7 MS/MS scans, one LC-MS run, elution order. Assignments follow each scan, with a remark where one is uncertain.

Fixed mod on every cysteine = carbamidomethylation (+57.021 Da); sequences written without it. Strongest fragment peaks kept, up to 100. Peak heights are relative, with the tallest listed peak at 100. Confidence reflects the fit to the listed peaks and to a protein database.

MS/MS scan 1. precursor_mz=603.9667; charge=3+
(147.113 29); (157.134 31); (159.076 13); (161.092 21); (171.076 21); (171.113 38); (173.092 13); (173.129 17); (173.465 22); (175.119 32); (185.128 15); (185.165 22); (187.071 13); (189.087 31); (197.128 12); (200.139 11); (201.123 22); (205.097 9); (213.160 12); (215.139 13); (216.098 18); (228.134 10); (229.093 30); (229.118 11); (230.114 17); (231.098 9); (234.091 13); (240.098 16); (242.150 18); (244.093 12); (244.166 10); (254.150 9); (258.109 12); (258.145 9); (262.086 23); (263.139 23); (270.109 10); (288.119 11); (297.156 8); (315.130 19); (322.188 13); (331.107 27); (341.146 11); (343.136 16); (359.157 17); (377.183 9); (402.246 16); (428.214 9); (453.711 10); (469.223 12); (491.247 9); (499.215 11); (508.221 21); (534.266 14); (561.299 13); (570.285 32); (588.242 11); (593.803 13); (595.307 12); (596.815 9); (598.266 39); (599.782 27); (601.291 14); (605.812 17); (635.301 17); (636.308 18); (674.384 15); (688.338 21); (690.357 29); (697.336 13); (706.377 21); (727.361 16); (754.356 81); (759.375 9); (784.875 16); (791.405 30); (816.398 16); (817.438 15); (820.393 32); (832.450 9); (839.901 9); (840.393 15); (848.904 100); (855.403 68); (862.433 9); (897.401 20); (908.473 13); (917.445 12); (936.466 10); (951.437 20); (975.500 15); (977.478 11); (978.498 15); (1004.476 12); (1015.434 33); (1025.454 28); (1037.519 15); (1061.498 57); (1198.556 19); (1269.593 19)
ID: not identified

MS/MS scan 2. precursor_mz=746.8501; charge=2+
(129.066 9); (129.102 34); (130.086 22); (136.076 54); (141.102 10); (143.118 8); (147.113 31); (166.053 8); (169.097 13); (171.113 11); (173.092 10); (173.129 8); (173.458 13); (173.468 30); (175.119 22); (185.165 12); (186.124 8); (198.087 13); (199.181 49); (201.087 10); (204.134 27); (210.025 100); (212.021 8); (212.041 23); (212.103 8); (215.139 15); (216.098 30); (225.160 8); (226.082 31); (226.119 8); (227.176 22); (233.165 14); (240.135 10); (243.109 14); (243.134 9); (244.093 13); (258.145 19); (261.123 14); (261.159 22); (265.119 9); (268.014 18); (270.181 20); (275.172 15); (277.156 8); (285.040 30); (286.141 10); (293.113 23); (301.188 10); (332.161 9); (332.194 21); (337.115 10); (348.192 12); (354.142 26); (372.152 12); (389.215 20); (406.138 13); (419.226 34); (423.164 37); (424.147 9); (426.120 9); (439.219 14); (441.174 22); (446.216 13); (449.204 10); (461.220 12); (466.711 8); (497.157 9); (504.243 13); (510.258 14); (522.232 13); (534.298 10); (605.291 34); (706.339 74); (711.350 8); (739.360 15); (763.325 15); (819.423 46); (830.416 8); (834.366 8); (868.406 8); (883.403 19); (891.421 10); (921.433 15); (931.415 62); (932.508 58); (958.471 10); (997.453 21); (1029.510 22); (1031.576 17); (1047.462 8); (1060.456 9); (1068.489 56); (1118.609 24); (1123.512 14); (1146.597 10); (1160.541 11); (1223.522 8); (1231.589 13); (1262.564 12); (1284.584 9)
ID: YPAMAQENNIQGR at M+1
Estimated probability: 0.60
Labelled peaks: 136.076 = Imm-Y; 175.119 = y(1); 243.109 = b(2)-H2O; 261.123 = b(2); 332.161 = b(3); 830.416 = y(7); 958.471 = y(8); 1029.510 = y(9); 1160.541 = y(10); 1231.589 = y(11)

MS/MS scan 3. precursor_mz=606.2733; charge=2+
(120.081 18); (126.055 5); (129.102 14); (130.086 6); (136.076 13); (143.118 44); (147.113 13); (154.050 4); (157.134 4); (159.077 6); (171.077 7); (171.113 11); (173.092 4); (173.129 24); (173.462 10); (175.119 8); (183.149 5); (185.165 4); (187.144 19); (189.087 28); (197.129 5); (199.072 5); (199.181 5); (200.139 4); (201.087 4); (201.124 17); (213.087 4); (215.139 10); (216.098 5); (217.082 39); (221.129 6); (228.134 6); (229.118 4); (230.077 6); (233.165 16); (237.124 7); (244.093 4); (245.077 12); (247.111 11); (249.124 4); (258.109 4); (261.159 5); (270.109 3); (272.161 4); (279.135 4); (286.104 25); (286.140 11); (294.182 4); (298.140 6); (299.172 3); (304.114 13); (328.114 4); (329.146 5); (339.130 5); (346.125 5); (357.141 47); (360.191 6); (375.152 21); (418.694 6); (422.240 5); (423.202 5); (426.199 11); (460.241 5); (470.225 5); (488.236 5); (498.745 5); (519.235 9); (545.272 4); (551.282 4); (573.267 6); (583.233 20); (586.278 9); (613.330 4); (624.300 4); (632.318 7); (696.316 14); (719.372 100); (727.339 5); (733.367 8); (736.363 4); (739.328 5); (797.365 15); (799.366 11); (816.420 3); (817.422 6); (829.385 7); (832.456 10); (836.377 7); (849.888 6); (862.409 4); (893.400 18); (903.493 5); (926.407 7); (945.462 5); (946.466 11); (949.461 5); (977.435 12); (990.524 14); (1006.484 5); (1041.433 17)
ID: GIDETICTM[Oxidation]R
Estimated probability: 0.95
Elemental formula: C47H82N14O19S2
Calculated mass: 1210.5322 Da
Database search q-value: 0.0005
Termini: one end was not made by the enzyme
Labelled peaks: 143.118 = a(2); 171.113 = b(2); 175.119 = y(1); 286.140 = b(3); 423.202 = y(3); 519.235 = y(4)-CH4SO; 583.233 = y(4); 632.318 = y(5)-CH4SO; 696.316 = y(5); 733.367 = y(6)-CH4SO; 797.365 = y(6); 862.409 = y(7)-CH4SO; 926.407 = y(7); 977.435 = y(8)-CH4SO; 1041.433 = y(8)

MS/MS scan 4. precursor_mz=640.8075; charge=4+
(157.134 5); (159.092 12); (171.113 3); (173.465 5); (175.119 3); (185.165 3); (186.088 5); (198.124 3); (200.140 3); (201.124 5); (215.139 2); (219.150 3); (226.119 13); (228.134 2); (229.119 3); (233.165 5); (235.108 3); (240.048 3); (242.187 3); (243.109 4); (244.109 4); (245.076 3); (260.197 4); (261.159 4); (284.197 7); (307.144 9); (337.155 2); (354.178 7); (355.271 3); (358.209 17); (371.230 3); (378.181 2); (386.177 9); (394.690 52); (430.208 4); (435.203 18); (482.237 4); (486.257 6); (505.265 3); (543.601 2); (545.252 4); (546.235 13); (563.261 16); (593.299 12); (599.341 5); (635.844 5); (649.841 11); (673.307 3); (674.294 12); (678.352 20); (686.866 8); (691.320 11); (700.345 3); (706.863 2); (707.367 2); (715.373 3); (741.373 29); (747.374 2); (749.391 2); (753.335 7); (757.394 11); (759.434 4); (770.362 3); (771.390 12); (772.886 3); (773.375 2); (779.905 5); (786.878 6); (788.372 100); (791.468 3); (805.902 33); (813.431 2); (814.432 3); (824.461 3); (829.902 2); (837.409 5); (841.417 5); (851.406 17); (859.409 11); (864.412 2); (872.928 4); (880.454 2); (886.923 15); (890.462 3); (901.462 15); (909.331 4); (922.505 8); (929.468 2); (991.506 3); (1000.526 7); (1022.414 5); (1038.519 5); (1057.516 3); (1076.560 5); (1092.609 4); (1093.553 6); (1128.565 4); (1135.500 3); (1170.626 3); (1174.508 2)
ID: no peptide assigned

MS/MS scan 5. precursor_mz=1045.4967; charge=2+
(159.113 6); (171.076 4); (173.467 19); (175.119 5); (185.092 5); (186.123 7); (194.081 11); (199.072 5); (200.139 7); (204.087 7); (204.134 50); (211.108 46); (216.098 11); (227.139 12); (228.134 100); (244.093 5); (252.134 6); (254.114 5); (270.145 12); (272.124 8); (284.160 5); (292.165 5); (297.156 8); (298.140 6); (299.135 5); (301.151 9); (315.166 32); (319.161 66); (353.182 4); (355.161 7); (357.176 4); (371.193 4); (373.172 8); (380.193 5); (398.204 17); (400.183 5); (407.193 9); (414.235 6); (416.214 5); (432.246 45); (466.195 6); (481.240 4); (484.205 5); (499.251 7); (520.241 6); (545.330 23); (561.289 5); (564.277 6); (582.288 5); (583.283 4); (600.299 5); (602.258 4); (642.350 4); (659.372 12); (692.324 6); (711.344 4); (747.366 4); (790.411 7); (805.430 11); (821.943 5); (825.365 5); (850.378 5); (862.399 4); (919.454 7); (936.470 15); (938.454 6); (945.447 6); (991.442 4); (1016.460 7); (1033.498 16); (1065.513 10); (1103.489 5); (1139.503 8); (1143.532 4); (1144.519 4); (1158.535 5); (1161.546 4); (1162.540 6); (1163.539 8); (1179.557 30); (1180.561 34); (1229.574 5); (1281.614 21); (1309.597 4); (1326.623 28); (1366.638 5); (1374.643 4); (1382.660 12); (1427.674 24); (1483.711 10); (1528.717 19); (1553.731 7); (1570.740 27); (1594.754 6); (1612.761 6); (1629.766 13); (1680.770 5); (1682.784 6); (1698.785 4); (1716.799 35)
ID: LNEYAANTEPVIDYYASR at M+1
Estimated probability: 0.35
Labelled peaks: 175.119 = y(1); 200.139 = a(2); 211.108 = b(2)-NH3; 228.134 = b(2); 357.176 = b(3); 520.241 = b(4); 1103.489 = b(10); 1427.674 = y(12)

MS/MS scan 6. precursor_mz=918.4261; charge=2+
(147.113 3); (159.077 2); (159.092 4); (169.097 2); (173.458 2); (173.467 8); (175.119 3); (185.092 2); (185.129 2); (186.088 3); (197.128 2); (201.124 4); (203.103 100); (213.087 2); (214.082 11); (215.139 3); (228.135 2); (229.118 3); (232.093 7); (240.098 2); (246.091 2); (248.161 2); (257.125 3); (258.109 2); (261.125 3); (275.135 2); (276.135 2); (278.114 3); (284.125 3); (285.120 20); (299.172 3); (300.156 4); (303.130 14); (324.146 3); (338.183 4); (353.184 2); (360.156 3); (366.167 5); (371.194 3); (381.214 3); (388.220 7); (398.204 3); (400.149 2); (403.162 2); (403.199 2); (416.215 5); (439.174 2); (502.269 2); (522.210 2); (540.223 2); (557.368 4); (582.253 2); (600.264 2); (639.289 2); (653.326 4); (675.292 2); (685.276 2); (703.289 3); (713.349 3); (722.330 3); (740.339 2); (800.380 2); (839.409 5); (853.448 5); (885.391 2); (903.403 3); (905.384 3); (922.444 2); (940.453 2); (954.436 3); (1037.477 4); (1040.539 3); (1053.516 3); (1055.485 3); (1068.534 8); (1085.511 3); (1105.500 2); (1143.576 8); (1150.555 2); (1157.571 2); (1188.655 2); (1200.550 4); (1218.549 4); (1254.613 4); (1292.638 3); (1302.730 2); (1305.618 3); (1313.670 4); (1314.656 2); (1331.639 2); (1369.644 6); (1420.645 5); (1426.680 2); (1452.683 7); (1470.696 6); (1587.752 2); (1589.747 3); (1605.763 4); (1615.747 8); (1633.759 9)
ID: SGSAIDSISLHWDTYPS
Estimated probability: 0.99
Elemental formula: C81H118N20O29
Calculated mass: 1834.8374 Da
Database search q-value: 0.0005
Termini: one end was not made by the enzyme
Labelled peaks: 159.077 = int SA; 159.092 = Imm-W; 185.092 = y(2)-H2O; 185.129 = int AI; 201.124 = int SI; 203.103 = y(2); 214.082 = b(3)-H2O; 229.118 = int ID; 232.093 = b(3); 261.125 = int YP; 275.135 = a(4); 285.120 = b(4)-H2O; 300.156 = int AID; 303.130 = b(4); 324.146 = int HW; 338.183 = int SLH; 366.167 = y(3); 388.220 = a(5); 398.204 = b(5)-H2O; 403.162 = int WDT; 416.215 = b(5); 439.174 = int HWD; 540.223 = int HWDT; 600.264 = b(7)-H2O; 713.349 = b(8)-H2O; 800.380 = b(9)-H2O; 905.384 = y(7); 1040.539 = a(11); 1068.534 = b(11); 1105.500 = y(9); 1254.613 = b(12); 1305.618 = y(11); 1369.644 = b(13); 1420.645 = y(12); 1452.683 = b(14)-H2O; 1470.696 = b(14); 1605.763 = a(15); 1615.747 = b(15)-H2O; 1633.759 = b(15)

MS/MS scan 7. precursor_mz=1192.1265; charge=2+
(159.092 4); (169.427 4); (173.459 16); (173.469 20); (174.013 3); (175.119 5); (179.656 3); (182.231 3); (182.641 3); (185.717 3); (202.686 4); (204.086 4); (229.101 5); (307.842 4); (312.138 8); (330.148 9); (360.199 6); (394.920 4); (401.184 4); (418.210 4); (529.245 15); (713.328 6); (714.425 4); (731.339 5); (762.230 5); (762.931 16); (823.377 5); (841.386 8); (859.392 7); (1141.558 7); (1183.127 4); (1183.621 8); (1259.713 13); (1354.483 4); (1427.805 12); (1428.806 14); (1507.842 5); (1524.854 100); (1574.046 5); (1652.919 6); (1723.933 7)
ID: QTTPMTAQPPAPTFSLLQIGQR
Estimated probability: 0.90
Elemental formula: C105H171N29O32S
Calculated mass: 2382.2366 Da
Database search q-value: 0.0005
Labelled peaks: 175.119 = y(1); 229.101 = int PM; 312.138 = int TPM-H2O; 330.148 = int TPM; 360.199 = y(3); 401.184 = int PMTA; 529.245 = int PMTAQ; 713.328 = b(7)-H2O; 714.425 = y(6); 731.339 = b(7); 762.931 = y(14)++; 841.386 = b(8)-H2O; 859.392 = b(8); 1183.127 = parent-H2O++; 1183.621 = parent-NH3++; 1259.713 = y(11); 1427.805 = y(13); 1428.806 = y(13) isotope; 1524.854 = y(14); 1652.919 = y(15)

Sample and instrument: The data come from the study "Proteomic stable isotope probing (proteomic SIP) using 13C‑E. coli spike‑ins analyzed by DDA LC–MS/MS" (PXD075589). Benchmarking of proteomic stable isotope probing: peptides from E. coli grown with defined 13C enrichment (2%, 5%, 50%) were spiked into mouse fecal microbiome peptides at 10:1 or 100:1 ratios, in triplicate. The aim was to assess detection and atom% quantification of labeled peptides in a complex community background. Fecal and culture pellets lysed in SDS/DTT with sonication, TCA/acetone precipitation, urea resolubilisation, iodoacetamide alkylation, FASP trypsin digestion, desalting; spike-in mixes analysed by nanoLC-MS/MS (XSelect CSH C18) on Orbitrap Fusion in DDA mode. Recorded for this sample: organism: mouse gut microbiome with Escherichia coli spike-in; material: feces peptides spiked with E. coli peptides; treatment: 13C-labeled E. coli peptide spike-in; dose: 2 atom% 13C. Peptides were generated by digestion with trypsin. Data were collected with HCD fragmentation on Orbitrap Fusion.